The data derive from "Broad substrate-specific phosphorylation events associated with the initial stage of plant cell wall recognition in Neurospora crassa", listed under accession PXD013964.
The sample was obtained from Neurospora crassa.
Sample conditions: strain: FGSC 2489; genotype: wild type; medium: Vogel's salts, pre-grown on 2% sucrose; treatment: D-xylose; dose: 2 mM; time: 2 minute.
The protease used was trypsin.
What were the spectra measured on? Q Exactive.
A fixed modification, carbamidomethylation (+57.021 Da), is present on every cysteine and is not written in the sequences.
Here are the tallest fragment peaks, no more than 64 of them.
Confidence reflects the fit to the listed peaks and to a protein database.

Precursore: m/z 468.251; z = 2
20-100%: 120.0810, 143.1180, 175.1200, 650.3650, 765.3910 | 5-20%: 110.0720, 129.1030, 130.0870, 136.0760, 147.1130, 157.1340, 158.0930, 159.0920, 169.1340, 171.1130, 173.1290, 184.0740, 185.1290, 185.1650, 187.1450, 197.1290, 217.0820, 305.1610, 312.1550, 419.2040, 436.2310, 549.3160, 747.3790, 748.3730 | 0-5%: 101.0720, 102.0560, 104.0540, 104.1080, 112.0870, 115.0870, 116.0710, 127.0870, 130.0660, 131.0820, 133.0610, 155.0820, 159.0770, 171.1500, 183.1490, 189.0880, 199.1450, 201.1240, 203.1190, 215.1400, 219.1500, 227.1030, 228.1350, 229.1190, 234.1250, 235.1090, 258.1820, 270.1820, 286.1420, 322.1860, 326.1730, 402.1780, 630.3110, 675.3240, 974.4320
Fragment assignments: 175.1200 (y1) | 322.1860 (y2) | 436.2310 (y3) | 549.3160 (y4) | 650.3650 (y5) | 765.3910 (y6) | 171.1130 (b2) | 286.1420 (b3) | 158.0930 (y1-NH3) | 305.1610 (y2-NH3) | 419.2040 (y3-NH3) | 747.3790 (y6-H2O) | 748.3730 (y6-NH3) | 143.1180 (a2) | 187.1450 (int(TL-CO)) | 189.0880 (int(DT-CO)) | 197.1290 (int(TL-H2O)) | 201.1240 (int(ID-CO)) | 215.1400 (int(TL)) | 217.0820 (int(DT)) | 228.1350 (int(LN)) | 229.1190 (int(ID)) | 112.0870 (immonium R-NH3) | 120.0810 (immonium F)
Interpretation: GIDTLNFR (confident)
Modified residues: none
Chemical formula: C41H66N12O13
Theoretical neutral mass: 934.4872 Da
Explained intensity: 63%
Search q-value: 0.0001
Species: Neurospora crassa
Residues whose order the peaks leave open: G1-I2